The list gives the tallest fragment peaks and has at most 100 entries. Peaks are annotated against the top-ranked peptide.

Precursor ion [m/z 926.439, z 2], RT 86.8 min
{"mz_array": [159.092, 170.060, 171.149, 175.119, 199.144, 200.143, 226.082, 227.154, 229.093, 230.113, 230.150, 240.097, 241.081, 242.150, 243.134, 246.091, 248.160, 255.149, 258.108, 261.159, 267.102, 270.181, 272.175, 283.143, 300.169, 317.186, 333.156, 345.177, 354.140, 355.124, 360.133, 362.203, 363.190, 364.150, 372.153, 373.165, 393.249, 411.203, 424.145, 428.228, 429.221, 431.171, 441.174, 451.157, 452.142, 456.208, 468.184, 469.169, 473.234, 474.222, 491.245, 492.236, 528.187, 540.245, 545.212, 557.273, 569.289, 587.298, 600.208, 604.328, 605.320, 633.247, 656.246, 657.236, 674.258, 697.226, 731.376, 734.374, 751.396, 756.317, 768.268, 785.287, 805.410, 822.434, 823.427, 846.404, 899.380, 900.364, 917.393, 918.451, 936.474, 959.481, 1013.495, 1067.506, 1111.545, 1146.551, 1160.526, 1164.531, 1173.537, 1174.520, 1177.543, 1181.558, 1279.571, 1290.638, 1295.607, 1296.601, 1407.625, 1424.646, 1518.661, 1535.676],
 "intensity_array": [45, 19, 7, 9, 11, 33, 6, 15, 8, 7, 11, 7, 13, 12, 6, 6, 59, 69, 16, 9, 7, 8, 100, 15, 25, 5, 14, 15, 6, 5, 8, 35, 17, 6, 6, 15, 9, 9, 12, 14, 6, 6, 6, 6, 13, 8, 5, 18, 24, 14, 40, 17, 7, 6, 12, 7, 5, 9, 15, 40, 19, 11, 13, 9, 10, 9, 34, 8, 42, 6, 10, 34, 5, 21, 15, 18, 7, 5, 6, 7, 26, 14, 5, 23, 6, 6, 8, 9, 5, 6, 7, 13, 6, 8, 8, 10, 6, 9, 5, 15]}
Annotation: 248.16 is y2+ | 362.20 is y3+ | 491.25 is y4+ | 604.33 is y5+ | 751.40 is y6+ | 822.43 is y7+ | 936.47 is y8+ | 1067.51 is y9+ | 1181.56 is y10+ | 1295.61 is y11+ | 1424.65 is y12+ | 300.17 is b2+ | 428.23 is b3+ | 557.27 is b4+ | 230.15 is y2-H2O+ | 345.18 is y3-NH3+ | 473.23 is y4-H2O+ | 474.22 is y4-NH3+ | 587.30 is y5-NH3+ | 734.37 is y6-NH3+ | 805.41 is y7-NH3+ | 1164.53 is y10-NH3+ | 1407.63 is y12-NH3+ | 1535.68 is y13-NH3+ | 411.20 is b3-NH3+ | 540.25 is b4-NH3+ | 272.18 is a2+ | 229.09 is int(NN) | 230.11 is int(QE-CO) | 240.10 is int(QE-H2O) | 242.15 is int(LQ) | 243.13 is int(LE) | 246.09 is int(NM) | 258.11 is int(QE) | 261.16 is int(FL) | 333.16 is int(NAF) | 354.14 is int(QEN-H2O) | 360.13 is int(NNM) | 372.15 is int(QEN) | 431.17 is int(NMNA) | 159.09 is immonium W | 1296.60 is y11+ M+1
Interpretation: WLQENNMNAFLENTK
Posterior probability: 99%
Calculated monoisotopic mass: 1850.8621 Da
Cleavages seen: 12 of 14
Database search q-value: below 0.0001
Protein match: Cytosol aminopeptidase (g.23115, A0A1B6EK62)
Location: 262-276
Measured neutral mass: 1850.863 Da
Stretches of unproven order: W1-L2, T14-K15

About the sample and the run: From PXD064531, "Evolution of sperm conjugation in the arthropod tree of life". Sample conditions: organism: Cuerna striata; material: spermatostyles (pooled from several males); extract: SDS-PAGE gel slice, in-gel tryptic digest; fraction: gel slice 3. The protease used was trypsin. Run on Orbitrap Fusion Lumos.